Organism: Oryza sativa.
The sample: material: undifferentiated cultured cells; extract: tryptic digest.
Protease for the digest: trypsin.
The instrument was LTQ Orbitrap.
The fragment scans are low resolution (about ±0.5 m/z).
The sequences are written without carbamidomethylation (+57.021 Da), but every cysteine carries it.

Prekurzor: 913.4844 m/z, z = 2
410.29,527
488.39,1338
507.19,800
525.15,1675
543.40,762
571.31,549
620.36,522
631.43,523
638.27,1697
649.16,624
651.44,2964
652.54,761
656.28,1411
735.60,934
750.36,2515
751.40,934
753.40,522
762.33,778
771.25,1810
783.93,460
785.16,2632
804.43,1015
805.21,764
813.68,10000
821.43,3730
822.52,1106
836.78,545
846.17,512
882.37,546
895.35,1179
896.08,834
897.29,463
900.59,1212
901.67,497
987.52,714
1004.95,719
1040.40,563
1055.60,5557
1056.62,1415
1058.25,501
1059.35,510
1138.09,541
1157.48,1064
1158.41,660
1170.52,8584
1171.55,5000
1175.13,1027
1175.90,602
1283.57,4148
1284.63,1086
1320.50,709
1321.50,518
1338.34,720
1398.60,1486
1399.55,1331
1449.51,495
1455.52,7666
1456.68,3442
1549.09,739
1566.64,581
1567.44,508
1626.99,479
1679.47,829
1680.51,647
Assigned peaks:
y4: 488.39
y5 +Y: 651.44
y6 +V: 750.36
y7 +A: 821.43
y9 +FS: 1055.60
y10 +D: 1170.52
y11 +L: 1283.57
y12 +D: 1398.60
y13 +G: 1455.52
y14++ +L: 785.16
y15++ +G: 813.68
b6: 543.40
b7 +L: 656.28
b8 +D: 771.25
b15: 1566.64
b5-H2O: 410.29
b6-H2O: 525.15
b7-H2O: 638.27
b8-H2O: 753.40
b10-H2O: 987.52
b12-H2O: 1157.48
b13-H2O: 1320.50
b14-H2O: 1449.51
y7-NH3 or y15-H2O++: 804.43
y5 13C: 652.54
y6 13C: 751.40
y7 13C: 822.52
y9 13C: 1056.62
b12-H2O 13C: 1158.41
y10 13C: 1171.55
y11 13C: 1284.63
b13-H2O 13C: 1321.50
y12 13C: 1399.55
y13 13C: 1456.68
Call: SLGLGDLDFSAVYEVLK
Certainty: very strong
PTMs: none
Monoisotopic mass: 1824.9509 Da
Error: +1.8 ppm
Taxon: Oryza sativa